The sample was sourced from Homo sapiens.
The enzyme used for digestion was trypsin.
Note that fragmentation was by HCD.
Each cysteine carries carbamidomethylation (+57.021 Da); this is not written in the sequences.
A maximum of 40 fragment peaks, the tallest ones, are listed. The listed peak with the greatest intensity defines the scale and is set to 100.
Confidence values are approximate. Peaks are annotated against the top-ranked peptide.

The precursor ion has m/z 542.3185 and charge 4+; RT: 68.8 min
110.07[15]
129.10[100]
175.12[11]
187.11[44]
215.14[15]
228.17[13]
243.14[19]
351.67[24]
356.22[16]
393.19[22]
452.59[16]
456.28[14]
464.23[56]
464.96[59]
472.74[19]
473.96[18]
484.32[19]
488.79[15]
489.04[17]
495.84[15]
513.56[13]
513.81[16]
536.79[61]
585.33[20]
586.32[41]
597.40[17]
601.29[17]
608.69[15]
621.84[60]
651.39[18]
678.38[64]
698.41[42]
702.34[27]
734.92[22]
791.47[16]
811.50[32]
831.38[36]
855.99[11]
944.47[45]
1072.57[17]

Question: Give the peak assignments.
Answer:
* 175.12 = y1 +R
* 393.19 = y3 +SM
* 464.23 = y4 +A
* 601.29 = y5 +H
* 702.34 = y6 +T
* 351.67 = y6++
* 831.38 = y7 +E
* 944.47 = y8 +L
* 472.74 = y8++
* 1072.57 = y9 +K
* 536.79 = y9++
* 586.32 = y10++ +V
* 621.84 = y11++ +A
* 678.38 = y12++ +L
* 452.59 = y12+++
* 734.92 = y13++ +I
* 791.47 = y14++ +L
* 855.99 = y15++ +E
* 608.69 = y16+++ +I
* 651.39 = y17+++ +K
* 488.79 = y17++++
* 513.56 = y18++++ +V
* 456.28 = b4
* 585.33 = b5 +E
* 698.41 = b6 +L
* 811.50 = b7 +I
* 187.11 = a2
* 215.14 = internal IE-CO
* 228.17 = internal VK
* 243.14 = internal IE
* 356.22 = internal IEL
* 484.32 = internal KIEL
* 110.07 = imm. H
* 489.04 = y17++++ 13C
* 513.81 = y18++++ 13C

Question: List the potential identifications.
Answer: DVKIELILAVKLETHASMR
Certainty: 99%
Other possibilities: none in contention